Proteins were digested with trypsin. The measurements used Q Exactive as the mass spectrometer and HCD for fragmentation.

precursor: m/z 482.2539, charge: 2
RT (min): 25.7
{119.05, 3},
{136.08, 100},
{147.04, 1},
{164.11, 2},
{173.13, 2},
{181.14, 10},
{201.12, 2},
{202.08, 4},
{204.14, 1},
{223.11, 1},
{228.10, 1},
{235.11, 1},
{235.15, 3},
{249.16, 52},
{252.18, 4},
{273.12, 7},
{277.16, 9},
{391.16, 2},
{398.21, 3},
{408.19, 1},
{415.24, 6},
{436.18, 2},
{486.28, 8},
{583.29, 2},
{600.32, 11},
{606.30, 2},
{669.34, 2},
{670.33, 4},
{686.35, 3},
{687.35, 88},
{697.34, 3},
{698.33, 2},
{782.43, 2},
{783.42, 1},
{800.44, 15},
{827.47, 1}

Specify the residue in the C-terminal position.
The residue is arginine (R).

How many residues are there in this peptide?
The peptide is 8 residues long.

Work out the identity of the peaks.
y1 181.14; y2 252.18; y3 415.24; y4 486.28; y5 600.32; y6 687.35; y7 800.44; b2 277.16; y1-NH3 164.11; y2-NH3 235.15; y3-NH3 398.21; y5-NH3 583.29; y6-H2O 669.34; y6-NH3 670.33; y7-H2O 782.43; y7-NH3 783.42; a2 249.16; int. LS-CO 173.13; int. LS 201.12; int. SN 202.08; int. AY 235.11; int. SNA 273.12; int. SNAY 436.18; Y immonium 136.08

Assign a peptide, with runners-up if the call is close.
{"YLSNAYAR[Label:13C(6)]": "99%"}

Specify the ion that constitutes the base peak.
The peak at m/z 136.08 is Y immonium: the immonium ion of tyrosine.

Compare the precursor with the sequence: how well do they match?
Compared with the calculated m/z (482.2531), the error amounts to +1.6 ppm.

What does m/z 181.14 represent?
m/z: 181.14 | Ion: y1 | Description: the last residue (R), charge 1+